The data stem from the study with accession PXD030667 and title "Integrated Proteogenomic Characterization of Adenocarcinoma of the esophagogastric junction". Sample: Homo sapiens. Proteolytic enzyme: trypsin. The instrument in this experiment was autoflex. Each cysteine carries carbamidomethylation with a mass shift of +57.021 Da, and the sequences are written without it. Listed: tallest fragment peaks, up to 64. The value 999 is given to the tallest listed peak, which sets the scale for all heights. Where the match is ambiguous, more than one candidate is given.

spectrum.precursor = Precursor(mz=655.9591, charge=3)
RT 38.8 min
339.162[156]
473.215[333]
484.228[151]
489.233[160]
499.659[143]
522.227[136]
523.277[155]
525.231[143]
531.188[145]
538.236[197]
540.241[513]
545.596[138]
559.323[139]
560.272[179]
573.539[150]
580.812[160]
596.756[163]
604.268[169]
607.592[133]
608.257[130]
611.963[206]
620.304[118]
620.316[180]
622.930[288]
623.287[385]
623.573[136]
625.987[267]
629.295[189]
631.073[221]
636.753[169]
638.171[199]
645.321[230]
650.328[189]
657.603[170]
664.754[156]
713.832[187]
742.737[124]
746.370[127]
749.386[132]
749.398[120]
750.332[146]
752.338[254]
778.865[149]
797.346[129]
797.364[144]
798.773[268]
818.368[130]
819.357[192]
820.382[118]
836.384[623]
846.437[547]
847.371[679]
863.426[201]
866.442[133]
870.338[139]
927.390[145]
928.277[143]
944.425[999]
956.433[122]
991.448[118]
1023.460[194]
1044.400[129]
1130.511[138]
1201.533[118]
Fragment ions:
y4	538.236
y6 +PD	750.332
y7 +P	847.371
y8 +P	944.425
y9 +W	1130.511
y10 +A	1201.533
y12²⁺ +PQ	713.832
b5	540.241
b8 +PQA	836.384
y7-H3PO4	749.398
y8-H3PO4	846.437
y8-NH3	927.390
b5-H2O	522.227
b8-H2O	818.368
b8-NH3	819.357
Match: QADPQPQAWPPPDS(ph)PVR [0.90]
Mods: phosphorylation on S14
Elemental formula: C84H125N24O29P
Error: -11.5 ppm
Matched intensity: 37%
Bond coverage: 7 of 16
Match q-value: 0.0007
Protein: KN motif and ankyrin repeat domain-containing protein 2 (KANK2, Q63ZY3)
Position in protein: 310-326
Organism: Homo sapiens
Order not shown by the fragments: Q1-Q5, P6-Q7, P12-D13, S14-R17